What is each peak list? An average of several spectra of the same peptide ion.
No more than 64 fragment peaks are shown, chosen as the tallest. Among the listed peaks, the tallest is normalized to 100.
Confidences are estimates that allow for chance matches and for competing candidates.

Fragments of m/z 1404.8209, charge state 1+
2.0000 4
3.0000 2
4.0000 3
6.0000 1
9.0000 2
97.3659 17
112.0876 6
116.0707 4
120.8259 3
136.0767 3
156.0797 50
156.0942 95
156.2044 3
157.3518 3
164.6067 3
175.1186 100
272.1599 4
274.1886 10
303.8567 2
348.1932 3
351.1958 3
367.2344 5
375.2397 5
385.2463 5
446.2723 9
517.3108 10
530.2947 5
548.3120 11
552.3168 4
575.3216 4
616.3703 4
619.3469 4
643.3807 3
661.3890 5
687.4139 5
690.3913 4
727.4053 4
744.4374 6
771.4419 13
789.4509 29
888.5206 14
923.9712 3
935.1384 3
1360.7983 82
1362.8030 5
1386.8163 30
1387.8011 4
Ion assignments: 175.1186 -> y1 +R, 274.1886 -> y2 +V, 375.2397 -> y3 +T, 446.2723 -> y4 +A, 517.3108 -> y5 +A, 616.3703 -> y6 +V, 687.4139 -> y7 +A, 744.4374 -> y8 +G, 272.1599 -> b3 +AVT, 385.2463 -> b4 +L, 548.3120 -> b5 +Y, 661.3890 -> b6 +L, 789.4509 -> b8 +GA, 888.5206 -> b9 +V, 727.4053 -> y8-NH3, 771.4419 -> b8-H2O, 1386.8163 -> precursor-H2O, 1387.8011 -> precursor-NH3, 112.0876 -> imm R-NH3, 136.0767 -> imm Y
First choice: AVTLYLGAVAATVR [0.99]
Modified residues: none
Molecular formula: C64H109N17O18
Calculated monoisotopic mass: 1403.8136 Da
Explained intensity: 46%
Stretches of unproven order: A1-T3

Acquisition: The biological material was derived from Escherichia coli. Fragmentation | HCD.